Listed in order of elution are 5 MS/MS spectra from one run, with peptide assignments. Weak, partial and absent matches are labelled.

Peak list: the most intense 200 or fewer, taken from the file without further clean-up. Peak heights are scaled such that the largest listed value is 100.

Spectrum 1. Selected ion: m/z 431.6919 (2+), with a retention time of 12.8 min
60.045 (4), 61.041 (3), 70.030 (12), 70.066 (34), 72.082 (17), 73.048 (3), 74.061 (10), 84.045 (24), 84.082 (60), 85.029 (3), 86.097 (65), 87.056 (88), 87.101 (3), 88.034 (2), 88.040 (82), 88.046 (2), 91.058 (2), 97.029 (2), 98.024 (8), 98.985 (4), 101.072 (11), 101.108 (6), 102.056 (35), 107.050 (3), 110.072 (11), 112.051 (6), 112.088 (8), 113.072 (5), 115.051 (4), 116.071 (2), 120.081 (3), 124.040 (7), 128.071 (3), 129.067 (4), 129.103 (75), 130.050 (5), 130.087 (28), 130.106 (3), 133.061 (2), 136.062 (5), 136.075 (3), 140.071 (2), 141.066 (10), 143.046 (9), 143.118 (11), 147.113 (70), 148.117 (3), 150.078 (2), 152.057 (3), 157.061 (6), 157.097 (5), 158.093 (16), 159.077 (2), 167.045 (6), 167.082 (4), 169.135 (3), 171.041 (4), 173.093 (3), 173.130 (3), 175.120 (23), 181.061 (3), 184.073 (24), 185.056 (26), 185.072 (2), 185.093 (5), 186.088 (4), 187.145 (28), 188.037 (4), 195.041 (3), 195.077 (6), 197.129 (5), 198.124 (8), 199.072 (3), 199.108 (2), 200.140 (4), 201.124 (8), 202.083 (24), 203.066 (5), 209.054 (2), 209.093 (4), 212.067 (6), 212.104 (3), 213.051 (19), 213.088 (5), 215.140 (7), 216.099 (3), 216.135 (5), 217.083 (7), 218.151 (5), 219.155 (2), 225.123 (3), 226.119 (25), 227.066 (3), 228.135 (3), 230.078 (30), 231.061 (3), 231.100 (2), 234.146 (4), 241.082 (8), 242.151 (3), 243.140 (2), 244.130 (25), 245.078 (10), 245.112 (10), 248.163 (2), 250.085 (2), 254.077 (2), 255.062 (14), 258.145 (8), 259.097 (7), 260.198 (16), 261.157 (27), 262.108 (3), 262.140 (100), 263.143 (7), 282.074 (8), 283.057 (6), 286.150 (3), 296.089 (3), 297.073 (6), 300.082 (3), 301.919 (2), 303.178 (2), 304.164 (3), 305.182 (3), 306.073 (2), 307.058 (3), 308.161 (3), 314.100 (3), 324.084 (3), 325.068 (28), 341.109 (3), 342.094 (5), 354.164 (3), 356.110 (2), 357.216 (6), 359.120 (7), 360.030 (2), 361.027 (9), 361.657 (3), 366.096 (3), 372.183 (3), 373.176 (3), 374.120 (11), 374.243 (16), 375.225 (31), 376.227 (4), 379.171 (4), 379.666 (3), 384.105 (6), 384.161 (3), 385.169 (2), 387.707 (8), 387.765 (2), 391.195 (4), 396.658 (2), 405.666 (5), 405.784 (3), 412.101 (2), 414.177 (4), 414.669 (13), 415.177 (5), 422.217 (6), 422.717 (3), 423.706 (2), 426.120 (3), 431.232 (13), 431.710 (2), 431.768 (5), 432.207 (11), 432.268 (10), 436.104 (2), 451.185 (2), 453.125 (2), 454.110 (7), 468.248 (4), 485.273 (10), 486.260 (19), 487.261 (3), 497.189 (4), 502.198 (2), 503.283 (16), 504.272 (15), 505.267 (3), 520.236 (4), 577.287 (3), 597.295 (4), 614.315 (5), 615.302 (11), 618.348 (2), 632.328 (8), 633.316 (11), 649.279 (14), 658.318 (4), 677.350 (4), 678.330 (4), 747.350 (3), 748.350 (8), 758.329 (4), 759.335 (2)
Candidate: NDEELN(+0.98)K [95%]
Modifications: deamidation on N6 | Precursor mass error: -2.7 ppm | Precursor neutral mass: 861.369 Da | Order taken from the database: N1-D2
Annotation: 84.045 immonium E-H2O, 84.082 immonium K-NH3, 86.097 immonium L/I, 87.056 a_1, 87.101 immonium L/I M+1, 88.040 immonium D, 101.108 immonium K, 102.056 immonium E, 129.103 y_1-H2O, 130.087 y_1-NH3, 130.106 y_1-H2O M+1, 147.113 y_1, 148.117 y_1 M+1, 202.083 a_2, 212.067 b_2-H2O, 213.051 b_2-NH3, 230.078 b_2, 244.130 y_2-H2O, 245.112 y_2-NH3, 262.140 y_2, 263.143 y_2 M+1, 341.109 b_3-H2O, 342.094 b_3-NH3, 356.110 int(DEE-H2O), 357.216 y_3-H2O, 359.120 b_3, 374.120 int(DEE), 375.225 y_3, 376.227 y_3 M+1, 486.260 y_4-H2O, 487.261 y_4-H2O M+1, 504.272 y_4, 615.302 y_5-H2O, 633.316 y_5

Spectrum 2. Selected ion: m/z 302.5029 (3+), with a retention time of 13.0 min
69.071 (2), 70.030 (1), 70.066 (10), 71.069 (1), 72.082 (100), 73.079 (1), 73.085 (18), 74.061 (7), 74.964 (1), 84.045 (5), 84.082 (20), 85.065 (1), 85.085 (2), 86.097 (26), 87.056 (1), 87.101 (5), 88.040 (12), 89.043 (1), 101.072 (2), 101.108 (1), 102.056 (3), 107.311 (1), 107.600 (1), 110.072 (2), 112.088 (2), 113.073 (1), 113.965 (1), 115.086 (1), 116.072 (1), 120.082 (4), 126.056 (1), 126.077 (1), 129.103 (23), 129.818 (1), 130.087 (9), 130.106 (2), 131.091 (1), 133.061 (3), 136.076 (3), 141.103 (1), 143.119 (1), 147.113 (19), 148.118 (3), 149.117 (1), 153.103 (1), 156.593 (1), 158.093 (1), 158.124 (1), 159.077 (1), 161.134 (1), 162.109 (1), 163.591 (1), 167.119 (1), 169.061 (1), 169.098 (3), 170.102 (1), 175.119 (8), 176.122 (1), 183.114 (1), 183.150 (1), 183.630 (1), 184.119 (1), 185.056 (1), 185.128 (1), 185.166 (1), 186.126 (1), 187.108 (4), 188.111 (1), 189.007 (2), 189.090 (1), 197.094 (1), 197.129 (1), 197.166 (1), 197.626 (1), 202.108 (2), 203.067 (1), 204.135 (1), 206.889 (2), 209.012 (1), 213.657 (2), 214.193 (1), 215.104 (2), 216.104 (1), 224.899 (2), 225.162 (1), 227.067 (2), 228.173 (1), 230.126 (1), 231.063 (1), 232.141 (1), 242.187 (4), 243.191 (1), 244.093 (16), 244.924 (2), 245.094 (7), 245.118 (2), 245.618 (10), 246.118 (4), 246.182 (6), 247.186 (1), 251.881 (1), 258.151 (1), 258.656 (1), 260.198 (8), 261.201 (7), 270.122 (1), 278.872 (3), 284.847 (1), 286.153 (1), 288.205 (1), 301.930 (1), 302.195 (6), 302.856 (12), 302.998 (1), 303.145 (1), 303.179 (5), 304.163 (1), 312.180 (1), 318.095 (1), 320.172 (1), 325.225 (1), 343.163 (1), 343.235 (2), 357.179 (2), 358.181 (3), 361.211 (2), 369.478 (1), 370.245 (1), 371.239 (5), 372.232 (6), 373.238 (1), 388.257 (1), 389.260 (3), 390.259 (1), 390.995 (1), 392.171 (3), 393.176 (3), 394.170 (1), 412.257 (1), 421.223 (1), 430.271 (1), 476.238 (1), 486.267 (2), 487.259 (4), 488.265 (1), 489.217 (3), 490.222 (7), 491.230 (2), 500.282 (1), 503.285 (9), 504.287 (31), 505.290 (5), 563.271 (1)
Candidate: KLTSDDVK [35%]
Precursor neutral mass: 904.487 Da
Annotation: 72.082 immonium V, 73.085 immonium V M+1, 74.061 y_1^2, 84.082 immonium K-NH3, 85.085 immonium K-NH3 M+1, 86.097 immonium L/I, 87.101 immonium L/I M+1, 88.040 immonium D, 89.043 immonium D M+1, 101.108 a_1, 129.103 y_1-H2O, 130.087 y_1-NH3, 130.106 y_1-H2O M+1, 131.091 y_1-NH3 M+1, 147.113 y_1, 148.118 y_1 M+1, 185.056 int(SD-H2O), 187.108 int(DV-CO), 188.111 int(DV-CO) M+1, 203.067 int(SD), 214.193 a_2, 215.104 int(DV), 225.162 b_2-NH3, 228.173 y_2-H2O, 231.063 int(DD), 242.187 b_2, 243.191 b_2 M+1, 246.182 y_2, 247.186 y_2 M+1, 318.095 int(SDD), 325.225 b_3-H2O, 343.235 b_3, 361.211 y_3, 412.257 b_4-H2O, 430.271 b_4, 476.238 y_4, 563.271 y_5

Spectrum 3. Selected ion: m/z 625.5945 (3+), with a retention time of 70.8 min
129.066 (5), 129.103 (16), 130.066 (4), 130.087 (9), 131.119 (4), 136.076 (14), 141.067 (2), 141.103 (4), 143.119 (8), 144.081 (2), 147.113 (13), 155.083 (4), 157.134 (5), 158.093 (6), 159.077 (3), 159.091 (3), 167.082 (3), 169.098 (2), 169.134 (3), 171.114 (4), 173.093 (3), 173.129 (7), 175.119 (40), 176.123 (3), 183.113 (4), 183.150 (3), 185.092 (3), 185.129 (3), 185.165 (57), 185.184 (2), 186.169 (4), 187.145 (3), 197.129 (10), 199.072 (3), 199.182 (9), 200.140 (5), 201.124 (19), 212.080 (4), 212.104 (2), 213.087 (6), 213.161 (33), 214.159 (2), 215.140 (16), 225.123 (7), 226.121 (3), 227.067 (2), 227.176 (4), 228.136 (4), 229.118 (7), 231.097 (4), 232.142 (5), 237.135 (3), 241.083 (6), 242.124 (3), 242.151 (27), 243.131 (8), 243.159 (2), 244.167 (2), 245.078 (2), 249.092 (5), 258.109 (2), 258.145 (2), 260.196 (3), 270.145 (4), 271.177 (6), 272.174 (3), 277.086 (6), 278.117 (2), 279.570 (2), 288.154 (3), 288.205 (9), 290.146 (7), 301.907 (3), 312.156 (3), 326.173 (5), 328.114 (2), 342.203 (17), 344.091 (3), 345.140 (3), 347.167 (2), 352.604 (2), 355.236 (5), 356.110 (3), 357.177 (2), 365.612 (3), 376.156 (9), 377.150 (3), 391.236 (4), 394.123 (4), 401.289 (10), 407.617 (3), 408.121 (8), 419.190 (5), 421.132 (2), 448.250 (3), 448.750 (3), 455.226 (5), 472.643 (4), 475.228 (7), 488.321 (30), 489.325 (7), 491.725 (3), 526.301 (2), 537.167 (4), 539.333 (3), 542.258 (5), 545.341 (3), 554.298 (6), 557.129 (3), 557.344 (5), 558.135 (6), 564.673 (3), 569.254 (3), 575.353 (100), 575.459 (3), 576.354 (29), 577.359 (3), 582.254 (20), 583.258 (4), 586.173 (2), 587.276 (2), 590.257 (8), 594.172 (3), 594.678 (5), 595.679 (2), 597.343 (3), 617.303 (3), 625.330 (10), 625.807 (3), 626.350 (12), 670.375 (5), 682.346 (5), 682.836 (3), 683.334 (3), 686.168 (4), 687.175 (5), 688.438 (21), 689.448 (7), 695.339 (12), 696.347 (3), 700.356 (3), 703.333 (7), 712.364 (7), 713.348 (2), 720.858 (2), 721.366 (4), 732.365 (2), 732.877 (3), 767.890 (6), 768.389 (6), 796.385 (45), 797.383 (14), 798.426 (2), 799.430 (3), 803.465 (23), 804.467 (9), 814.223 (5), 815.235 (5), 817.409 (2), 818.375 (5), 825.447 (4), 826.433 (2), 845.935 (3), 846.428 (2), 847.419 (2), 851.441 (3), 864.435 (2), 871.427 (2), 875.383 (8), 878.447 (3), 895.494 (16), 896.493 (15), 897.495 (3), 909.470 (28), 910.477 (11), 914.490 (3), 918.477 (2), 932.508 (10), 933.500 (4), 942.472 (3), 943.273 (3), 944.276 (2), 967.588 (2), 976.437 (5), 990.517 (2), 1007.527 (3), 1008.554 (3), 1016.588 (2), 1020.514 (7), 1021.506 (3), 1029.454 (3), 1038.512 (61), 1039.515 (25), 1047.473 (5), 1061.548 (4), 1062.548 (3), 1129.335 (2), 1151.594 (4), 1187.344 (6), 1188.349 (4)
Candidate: M(+15.99)EVQEQEEDISSLIR with an iron(III) ion in place of three protons (+52.911 Da); the site is not settled [90%]
Precursor neutral mass: 1873.762 Da
Annotation: 158.093 y_1-NH3, 175.119 y_1, 176.123 y_1 M+1, 213.087 b_2-CH4SO, 249.092 a_2, 270.145 int(ISS-H2O), 271.177 y_2-NH3, 277.086 b_2, 288.154 int(ISS), 288.205 y_2, 312.156 b_3-CH4SO, 357.177 int(EVQ), 376.156 b_3, 401.289 y_3, 488.321 y_4, 489.325 y_4 M+1, 557.344 y_5-H2O, 575.353 y_5, 576.354 y_5 M+1, 577.359 y_5 M+2, 686.168 b_5, 688.438 y_6, 689.448 y_6 M+1, 803.465 y_7, 804.467 y_7 M+1, 814.223 b_6, 914.490 y_8-H2O, 932.508 y_8, 943.273 b_7, 944.276 b_7 M+1, 1061.548 y_9, 1062.548 y_9 M+1, 1187.344 b_9, 1188.349 b_9 M+1

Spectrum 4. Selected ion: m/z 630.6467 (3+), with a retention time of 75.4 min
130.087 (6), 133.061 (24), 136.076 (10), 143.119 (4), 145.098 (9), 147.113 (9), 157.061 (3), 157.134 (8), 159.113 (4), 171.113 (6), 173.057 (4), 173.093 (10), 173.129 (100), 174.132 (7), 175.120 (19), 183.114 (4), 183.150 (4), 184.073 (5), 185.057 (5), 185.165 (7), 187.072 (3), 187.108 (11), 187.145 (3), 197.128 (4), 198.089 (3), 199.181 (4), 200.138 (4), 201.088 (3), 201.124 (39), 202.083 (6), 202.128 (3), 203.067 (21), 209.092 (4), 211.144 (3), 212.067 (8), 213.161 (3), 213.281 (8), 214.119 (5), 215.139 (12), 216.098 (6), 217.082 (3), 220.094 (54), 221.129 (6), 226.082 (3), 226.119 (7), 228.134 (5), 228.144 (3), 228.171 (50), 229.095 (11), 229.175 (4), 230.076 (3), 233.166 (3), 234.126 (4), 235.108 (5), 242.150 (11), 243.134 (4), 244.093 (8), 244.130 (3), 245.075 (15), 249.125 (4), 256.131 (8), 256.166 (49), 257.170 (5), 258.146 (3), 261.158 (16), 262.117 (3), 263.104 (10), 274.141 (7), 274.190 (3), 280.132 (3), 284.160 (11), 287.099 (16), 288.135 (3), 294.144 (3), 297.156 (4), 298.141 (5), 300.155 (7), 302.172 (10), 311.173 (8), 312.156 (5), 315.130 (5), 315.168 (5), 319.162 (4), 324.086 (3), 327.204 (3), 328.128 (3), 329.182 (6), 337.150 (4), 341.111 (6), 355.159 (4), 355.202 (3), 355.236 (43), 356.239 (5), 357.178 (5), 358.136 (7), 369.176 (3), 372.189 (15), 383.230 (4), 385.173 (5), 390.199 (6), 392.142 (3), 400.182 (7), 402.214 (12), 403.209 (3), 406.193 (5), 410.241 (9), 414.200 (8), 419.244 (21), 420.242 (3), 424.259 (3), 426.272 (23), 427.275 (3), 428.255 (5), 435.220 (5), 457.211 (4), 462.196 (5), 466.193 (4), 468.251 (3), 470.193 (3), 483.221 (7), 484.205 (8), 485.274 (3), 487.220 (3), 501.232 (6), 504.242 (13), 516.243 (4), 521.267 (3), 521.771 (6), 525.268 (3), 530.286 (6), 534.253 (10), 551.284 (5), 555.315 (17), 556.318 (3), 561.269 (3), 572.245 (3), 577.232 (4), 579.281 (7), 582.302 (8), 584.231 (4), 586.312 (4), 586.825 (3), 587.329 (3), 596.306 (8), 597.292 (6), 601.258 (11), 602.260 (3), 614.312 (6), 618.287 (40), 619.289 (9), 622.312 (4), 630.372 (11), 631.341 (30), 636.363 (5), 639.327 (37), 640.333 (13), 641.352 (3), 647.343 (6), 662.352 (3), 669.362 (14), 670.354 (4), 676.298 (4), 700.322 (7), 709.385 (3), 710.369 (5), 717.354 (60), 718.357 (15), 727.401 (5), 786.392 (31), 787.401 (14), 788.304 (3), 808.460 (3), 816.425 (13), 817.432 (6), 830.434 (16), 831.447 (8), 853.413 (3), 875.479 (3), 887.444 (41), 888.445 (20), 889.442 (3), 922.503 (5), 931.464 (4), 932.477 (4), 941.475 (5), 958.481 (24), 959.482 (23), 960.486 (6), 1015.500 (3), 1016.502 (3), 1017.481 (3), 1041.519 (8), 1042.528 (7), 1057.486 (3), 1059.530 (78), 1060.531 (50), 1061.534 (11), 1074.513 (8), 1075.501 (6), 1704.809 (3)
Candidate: (+57.02)-VVVAENFDEIVNNENK [75%]
Precursor neutral mass: 1888.918 Da
Annotation: 130.087 y_1-NH3, 147.113 y_1, 228.171 a_2, 229.175 a_2 M+1, 244.130 y_2-NH3, 256.166 b_2, 257.170 b_2 M+1, 261.158 y_2, 300.155 int(VAE), 315.130 int(AEN), 327.204 int(IVN), 355.236 b_3, 356.239 b_3 M+1, 358.136 int(NNE), 372.189 y_3-H2O, 390.199 y_3, 414.200 int(VAEN), 426.272 b_4, 427.275 b_4 M+1, 487.220 y_4-NH3, 504.242 y_4, 555.315 b_5, 556.318 b_5 M+1, 601.258 y_5-NH3, 602.260 y_5-NH3 M+1, 618.287 y_5, 619.289 y_5 M+1, 669.362 b_6, 700.322 y_6-NH3, 717.354 y_6, 718.357 y_6 M+1, 816.425 b_7, 817.432 b_7 M+1, 830.434 y_7, 931.464 b_8, 941.475 y_8-H2O, 1057.486 y_9-NH3, 1074.513 y_9

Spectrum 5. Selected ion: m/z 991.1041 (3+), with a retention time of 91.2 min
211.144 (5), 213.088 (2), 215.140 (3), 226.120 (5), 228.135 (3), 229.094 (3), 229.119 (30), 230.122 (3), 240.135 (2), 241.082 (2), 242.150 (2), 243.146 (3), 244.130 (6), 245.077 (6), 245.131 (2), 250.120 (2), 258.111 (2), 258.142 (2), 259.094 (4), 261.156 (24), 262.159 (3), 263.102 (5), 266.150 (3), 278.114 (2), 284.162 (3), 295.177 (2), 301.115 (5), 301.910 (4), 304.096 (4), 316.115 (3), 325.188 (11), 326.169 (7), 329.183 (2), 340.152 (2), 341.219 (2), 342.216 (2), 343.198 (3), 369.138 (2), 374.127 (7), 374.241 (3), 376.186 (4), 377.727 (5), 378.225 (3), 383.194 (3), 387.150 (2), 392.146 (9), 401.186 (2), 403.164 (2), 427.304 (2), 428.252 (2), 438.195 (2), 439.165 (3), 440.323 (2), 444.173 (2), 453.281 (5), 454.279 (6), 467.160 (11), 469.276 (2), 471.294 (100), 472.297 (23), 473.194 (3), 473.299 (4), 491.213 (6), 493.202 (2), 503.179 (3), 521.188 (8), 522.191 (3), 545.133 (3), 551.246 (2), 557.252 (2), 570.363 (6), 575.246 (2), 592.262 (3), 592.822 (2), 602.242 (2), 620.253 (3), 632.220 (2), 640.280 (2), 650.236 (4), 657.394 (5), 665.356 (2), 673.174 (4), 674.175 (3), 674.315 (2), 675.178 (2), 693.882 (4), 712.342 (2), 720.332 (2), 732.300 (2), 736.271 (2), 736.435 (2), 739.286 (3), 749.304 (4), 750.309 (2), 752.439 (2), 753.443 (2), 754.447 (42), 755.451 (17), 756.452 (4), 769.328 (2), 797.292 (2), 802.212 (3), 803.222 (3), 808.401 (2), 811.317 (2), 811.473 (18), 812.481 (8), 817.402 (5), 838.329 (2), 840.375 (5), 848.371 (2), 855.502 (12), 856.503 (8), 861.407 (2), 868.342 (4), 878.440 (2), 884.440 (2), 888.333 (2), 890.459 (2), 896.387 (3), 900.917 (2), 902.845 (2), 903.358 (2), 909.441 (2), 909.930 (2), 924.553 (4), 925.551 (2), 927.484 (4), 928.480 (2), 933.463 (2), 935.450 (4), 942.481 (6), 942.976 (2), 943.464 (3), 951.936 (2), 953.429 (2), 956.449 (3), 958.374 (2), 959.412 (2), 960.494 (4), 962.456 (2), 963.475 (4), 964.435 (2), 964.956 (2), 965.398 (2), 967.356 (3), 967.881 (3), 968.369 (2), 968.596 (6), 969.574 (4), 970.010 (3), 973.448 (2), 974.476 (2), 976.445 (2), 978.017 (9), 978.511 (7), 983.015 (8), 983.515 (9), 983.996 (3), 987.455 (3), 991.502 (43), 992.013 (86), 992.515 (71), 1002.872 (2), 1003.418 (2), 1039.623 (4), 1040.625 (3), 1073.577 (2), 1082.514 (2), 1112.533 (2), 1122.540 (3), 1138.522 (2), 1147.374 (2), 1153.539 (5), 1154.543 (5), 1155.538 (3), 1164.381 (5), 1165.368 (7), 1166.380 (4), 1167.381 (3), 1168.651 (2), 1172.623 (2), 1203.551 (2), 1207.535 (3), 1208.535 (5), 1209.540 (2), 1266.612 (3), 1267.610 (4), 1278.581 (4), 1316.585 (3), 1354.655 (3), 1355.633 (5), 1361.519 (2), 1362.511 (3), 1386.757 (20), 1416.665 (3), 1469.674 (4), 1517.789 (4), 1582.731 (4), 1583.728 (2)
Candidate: VEFDEEFSGAPVEGAGEEALTPSVPINK and an iron(III) ion in place of three protons (+52.911 Da), position not fixed by the fragments [90%]
Precursor neutral mass: 2970.290 Da
Annotation: 211.144 int(PI), 215.140 int(LT), 226.120 int(GAP), 228.135 int(IN), 229.119 b_2, 230.122 b_2 M+1, 241.082 int(EE-H2O), 243.146 y_2-H2O, 244.130 y_2-NH3, 245.131 y_2-NH3 M+1, 258.111 int(EGA), 259.094 int(EE), 261.156 y_2, 262.159 y_2 M+1, 263.102 int(FD), 266.150 int(PSV-H2O), 284.162 int(PSV), 316.115 int(GEE), 325.188 int(PIN), 326.169 int(PVE), 374.241 y_3, 376.186 b_3, 377.727 y_7^2, 378.225 y_7^2 M+1, 383.194 int(PVEG), 387.150 int(AGEE), 392.146 int(EFD), 428.252 y_8^2, 453.281 y_4-H2O, 471.294 y_4, 472.297 y_4 M+1, 473.299 y_4 M+2, 491.213 b_4, 570.363 y_5, 657.394 y_6, 673.174 b_5, 674.175 b_5 M+1, 675.178 b_5 M+2, 736.435 y_7-H2O, 754.447 y_7, 755.451 y_7 M+1, 756.452 y_7 M+2, 802.212 b_6, 855.502 y_8, 856.503 y_8 M+1, 1039.623 y_10, 1040.625 y_10 M+1, 1164.381 b_10, 1168.651 y_11

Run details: Organism(s): Homo sapiens. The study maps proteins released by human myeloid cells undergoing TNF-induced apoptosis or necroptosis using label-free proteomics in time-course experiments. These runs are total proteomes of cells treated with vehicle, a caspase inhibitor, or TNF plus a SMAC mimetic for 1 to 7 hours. Sample details: time: 7 h; method: label-free. Proteins were subjected to digestion with trypsin. Fragmentation technique: HCD.